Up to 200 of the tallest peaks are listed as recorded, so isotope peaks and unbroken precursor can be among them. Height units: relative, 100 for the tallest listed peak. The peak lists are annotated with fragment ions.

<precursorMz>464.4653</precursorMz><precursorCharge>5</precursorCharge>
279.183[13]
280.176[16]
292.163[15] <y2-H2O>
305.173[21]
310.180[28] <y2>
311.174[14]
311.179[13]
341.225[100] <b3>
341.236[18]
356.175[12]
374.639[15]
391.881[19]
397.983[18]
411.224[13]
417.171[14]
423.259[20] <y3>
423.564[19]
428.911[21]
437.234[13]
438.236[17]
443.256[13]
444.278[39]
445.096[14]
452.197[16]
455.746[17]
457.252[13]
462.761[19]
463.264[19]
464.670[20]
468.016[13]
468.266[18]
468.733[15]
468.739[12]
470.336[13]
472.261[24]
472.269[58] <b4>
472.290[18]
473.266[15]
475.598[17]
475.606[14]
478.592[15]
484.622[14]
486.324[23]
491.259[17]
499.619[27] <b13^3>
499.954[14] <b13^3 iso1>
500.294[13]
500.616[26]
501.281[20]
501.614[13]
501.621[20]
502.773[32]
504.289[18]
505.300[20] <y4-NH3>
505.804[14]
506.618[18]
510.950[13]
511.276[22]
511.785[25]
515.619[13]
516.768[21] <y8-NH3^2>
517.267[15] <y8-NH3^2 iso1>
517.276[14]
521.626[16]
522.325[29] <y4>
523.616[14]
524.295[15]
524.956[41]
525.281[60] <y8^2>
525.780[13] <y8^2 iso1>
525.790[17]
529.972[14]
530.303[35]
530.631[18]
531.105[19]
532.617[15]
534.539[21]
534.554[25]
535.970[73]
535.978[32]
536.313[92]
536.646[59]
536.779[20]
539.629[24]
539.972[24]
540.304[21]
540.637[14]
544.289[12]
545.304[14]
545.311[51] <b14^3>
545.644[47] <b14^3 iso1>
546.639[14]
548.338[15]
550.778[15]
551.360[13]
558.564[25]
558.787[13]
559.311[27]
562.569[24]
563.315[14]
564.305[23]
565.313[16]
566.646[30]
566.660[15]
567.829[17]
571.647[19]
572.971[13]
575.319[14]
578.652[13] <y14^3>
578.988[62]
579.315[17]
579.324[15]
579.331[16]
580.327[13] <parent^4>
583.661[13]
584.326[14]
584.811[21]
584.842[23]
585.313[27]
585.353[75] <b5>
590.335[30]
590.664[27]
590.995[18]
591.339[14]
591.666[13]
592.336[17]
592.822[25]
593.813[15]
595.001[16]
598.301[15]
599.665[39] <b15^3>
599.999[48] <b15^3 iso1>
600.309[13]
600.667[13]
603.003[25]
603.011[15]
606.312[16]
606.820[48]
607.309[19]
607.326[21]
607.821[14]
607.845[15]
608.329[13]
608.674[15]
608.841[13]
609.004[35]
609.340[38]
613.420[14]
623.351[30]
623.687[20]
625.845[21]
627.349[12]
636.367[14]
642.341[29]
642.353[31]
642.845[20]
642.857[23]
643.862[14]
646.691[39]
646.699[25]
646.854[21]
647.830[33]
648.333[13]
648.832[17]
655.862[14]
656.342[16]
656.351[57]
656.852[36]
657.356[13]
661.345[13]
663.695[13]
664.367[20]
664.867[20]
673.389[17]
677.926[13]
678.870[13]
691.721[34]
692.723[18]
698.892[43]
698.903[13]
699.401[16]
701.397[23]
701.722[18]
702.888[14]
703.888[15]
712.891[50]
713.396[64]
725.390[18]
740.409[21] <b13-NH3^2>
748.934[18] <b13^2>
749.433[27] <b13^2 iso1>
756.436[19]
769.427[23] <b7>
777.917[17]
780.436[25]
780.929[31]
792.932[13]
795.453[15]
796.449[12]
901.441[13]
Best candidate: ALRMLPSTSRRLNHYVLYK
Assignment confidence: 99%
Mods: none
Protein match: 26S proteasome non-ATPase regulatory subunit 3 (Psmd3, P14685)
Protein positions: 93-111
Species: Mus musculus
Stretches of unproven order: A1-R3, P6-S7, T8-R11, L12-N13, Y18-K19

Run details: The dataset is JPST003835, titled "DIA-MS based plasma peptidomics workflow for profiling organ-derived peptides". In terms of species, the sample is from Mus musculus. Endogenous peptide extraction from mouse plasma (6 µL equivalent) and organs (400 µg equivalent); timsTOF HT LC-MS with DDA and DIA acquisition; some liver DDA runs compare precursor charge ranges 1-5 and 2-5. The sample: material: kidney; extract: endogenous peptide extract. No digest: the peptides were measured without adding a protease. Source instrument: timsTOF HT.